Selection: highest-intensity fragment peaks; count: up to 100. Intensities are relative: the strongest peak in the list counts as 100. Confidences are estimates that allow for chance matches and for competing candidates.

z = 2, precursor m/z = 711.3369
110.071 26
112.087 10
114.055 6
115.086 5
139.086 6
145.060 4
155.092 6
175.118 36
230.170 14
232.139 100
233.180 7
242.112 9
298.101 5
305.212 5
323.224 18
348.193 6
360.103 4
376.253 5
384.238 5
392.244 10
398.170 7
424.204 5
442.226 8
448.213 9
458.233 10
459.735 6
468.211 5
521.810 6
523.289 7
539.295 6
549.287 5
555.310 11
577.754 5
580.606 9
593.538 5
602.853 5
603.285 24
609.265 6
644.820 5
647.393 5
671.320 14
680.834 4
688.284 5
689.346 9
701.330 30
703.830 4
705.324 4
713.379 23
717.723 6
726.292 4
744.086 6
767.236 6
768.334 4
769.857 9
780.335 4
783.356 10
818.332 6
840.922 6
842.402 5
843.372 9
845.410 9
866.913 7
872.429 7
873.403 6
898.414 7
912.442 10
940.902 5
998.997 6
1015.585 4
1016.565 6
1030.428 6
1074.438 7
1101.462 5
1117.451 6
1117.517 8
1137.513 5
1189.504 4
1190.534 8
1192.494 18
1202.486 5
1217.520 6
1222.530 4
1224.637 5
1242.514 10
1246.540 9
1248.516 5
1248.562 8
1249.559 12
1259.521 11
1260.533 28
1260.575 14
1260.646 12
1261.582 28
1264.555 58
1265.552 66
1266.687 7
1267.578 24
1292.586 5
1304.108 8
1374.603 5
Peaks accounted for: y1 = 175.118, y2 = 232.139, y4 = 448.213, y7 = 780.335, y9 = 1030.428, b1 = 392.244, b2 = 555.310, b4 = 713.379, b5 = 873.403, b8 = 1190.534, a5 = 845.410, Imm-R-NH3 = 112.087, cleaved tag = 305.212
Rank 1: (+304.21)-SYSAC(+57.02)TTDGR
ID confidence: very strong
Next best: none close
PTMs: a TMTpro tag on the N-terminus and carbamidomethylation on C5; Calculated mass: 1420.6577 Da; Cleavages seen: 8 of 9; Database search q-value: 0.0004; Protein: Matrix metalloproteinase-9 (MMP9, P14780); Taxon: Homo sapiens; Residues whose order the peaks leave open: T7-D8

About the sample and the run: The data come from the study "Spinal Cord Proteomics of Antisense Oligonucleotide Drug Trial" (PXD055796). The sample material stems from Homo sapiens. Recorded for this sample: run type: fraction series; material: spinal cord tissue; extract: high-pH reversed-phase peptide fraction; fraction: 49. Peptides were produced with trypsin as the protease. Instrument used: Orbitrap Astral. Fragmentation used: HCD.